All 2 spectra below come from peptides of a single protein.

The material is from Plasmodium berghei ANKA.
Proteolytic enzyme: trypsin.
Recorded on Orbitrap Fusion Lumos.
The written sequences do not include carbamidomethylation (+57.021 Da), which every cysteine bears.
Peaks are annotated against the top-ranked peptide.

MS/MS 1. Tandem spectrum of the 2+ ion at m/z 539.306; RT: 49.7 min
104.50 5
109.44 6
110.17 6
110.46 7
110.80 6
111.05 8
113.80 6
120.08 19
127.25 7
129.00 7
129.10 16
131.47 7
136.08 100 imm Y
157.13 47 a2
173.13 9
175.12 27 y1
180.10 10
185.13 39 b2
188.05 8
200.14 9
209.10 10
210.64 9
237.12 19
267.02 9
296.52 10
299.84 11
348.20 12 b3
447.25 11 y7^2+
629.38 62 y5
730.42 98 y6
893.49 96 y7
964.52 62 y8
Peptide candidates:
#1 LAYTNNILR (99%)

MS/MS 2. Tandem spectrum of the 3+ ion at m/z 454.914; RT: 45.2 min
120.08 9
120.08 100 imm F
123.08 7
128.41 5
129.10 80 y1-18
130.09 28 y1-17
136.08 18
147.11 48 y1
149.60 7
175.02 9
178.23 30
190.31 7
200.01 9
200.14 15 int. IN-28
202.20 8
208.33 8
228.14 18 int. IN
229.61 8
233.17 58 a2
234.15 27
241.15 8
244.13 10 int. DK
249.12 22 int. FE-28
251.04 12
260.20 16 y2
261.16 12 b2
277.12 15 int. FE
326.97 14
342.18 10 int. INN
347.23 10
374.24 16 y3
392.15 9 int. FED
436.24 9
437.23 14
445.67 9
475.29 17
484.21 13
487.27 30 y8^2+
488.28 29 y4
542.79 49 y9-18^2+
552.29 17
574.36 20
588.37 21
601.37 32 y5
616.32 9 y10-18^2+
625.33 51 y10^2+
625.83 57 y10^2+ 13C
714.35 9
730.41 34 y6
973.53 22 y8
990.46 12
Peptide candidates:
#1 LFEDKEINNLK (99%)

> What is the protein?
Sel1 repeat-containing protein, putative (PBANKA_0301900, A0A509ABY4).